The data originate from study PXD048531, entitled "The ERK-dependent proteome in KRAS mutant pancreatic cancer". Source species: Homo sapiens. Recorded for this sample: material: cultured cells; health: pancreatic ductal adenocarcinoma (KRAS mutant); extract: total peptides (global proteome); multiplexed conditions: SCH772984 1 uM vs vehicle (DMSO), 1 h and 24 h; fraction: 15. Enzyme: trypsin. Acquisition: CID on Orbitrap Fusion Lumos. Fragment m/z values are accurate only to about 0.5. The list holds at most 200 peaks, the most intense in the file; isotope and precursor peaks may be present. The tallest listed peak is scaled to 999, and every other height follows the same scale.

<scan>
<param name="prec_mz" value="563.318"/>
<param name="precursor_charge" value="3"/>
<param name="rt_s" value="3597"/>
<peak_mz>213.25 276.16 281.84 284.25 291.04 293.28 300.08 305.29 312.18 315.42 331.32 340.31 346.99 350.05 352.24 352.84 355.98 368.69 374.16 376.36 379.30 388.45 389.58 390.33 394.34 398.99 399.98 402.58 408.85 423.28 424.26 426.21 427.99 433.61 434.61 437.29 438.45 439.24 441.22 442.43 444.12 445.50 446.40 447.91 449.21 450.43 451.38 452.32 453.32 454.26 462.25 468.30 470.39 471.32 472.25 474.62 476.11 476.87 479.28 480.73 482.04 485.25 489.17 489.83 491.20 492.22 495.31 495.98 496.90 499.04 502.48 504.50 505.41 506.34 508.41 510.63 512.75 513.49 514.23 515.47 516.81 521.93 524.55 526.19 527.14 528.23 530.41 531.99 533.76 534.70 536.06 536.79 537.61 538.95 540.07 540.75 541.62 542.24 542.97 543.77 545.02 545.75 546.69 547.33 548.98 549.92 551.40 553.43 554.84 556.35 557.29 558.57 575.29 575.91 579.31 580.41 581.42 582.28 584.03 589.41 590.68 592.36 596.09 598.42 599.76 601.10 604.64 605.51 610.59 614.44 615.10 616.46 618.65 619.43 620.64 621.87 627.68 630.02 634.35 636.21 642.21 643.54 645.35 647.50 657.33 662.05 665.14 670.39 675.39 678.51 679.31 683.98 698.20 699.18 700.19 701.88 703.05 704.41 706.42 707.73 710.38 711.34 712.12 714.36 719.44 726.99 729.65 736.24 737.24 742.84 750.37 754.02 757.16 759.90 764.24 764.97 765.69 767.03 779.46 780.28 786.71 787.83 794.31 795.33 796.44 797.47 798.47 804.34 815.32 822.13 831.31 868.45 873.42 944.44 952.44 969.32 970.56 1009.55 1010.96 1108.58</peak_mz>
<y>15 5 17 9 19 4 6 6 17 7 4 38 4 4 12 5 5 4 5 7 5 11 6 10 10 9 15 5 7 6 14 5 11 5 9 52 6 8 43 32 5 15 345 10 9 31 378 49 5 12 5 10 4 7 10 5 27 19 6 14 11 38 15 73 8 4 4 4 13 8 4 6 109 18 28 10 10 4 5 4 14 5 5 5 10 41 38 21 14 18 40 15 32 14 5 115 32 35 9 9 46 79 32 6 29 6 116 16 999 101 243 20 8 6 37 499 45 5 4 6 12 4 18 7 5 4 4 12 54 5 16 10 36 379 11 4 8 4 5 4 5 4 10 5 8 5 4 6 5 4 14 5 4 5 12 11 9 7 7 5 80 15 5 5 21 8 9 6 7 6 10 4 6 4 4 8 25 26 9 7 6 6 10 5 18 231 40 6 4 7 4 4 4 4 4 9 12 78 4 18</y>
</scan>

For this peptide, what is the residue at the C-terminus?
That is lysine (K).

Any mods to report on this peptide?
Yes, it is modified: a TMTpro tag on the N-terminus and a TMTpro tag on K9.

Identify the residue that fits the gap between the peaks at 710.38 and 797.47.
Subtraction gives 87.09, which matches the residue mass of serine (S) (87.03).

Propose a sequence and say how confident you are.
(tmtpro)-YIESPDVEK(tmtpro)
Match confidence: 99%

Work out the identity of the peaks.
340.31 = y3²⁺, 437.29 = y5-H2O²⁺, 446.40 = y5²⁺, 451.38 = y1, 452.32 = y1 iso1, 489.83 = y6²⁺, 505.41 = b6²⁺, 557.29 = precursor-H2O³⁺, 580.41 = y2, 581.42 = b2, 582.28 = b2 iso1, 619.43 = b8²⁺, 710.38 = b3, 711.34 = b3 iso1, 797.47 = b4, 798.47 = b4 iso1, 1009.55 = b6

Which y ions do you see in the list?
y1, y2, y3, y5 and y6.

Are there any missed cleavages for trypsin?
Missed sites: 0.

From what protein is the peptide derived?
Transcription initiation factor TFIID subunit 7 (TAF7, Q15545), residues 156 to 164.

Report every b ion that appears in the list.
b2, b3, b4, b6 and b8.